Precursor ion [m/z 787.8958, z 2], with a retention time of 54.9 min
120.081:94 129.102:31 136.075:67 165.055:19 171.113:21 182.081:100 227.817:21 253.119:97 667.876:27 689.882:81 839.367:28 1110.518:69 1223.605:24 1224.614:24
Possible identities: {"FKGDYNNISALVAY": 0.90}
PTMs: none | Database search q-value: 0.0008 | Neutral mass: 1573.777 Da | Peptide ends: one end was not made by the enzyme | Order not shown by the fragments: F1-N7, I8-A10
Peak annotations: y(1) (182.081); y(2) (253.119); b(7) (839.367); b(10) (1110.518); b(11) (1223.605); int VA (171.113); imm. F (120.081); imm. Y (136.075); b(11) 13C (1224.614)

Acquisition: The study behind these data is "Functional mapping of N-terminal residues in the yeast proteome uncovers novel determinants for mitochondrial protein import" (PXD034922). This one is from Saccharomyces cerevisiae. Experimental condition: strain: BY4741; material: cells; genotype: ARD1-protein A tagged; treatment: bait Ard1p (NatA); extract: IgG affinity purification of translating ribosomes (sel-TRAP). Enzymatic digestion was performed using trypsin. Instrument: Q Exactive (fragmentation by HCD).